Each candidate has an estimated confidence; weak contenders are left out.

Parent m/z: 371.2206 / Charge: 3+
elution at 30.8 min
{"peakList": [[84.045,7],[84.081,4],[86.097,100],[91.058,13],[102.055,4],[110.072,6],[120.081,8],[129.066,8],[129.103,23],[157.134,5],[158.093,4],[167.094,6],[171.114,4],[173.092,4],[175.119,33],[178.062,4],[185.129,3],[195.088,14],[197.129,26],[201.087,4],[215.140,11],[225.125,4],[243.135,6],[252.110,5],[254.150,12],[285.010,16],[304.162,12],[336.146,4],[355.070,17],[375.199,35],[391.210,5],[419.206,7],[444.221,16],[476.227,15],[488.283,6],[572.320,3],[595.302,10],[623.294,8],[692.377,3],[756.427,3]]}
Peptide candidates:
1. IELALKPGDR (prob. 99%)
Theoretical neutral mass: 1110.6397 Da | Explained intensity: 40% | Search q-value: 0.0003 | Order not shown by the fragments: I1-E2, L3-L5, P7-D9
Matched peaks: 175.119 y1 | 444.221 y4 | 572.320 y5 | 243.135 b2 | 158.093 y1-NH3 | 225.125 b2-H2O | 215.140 a2 | 84.045 immonium E-H2O | 84.081 immonium K-NH3 | 86.097 immonium L/I | 102.055 immonium E

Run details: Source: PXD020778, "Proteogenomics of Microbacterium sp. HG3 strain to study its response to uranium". Sample organism: Microbacterium sp. The study examines the proteome of Microbacterium sp. HG3 exposed to 10 µM uranyl nitrate compared with unexposed control cultures. Samples were taken 30 min, 4 h and 24 h after exposure, and spectra were searched against a protein database derived from the strain's complete genome. Recorded for this sample: strain: HG3. The sample was digested using trypsin. These spectra were measured on Q Exactive HF.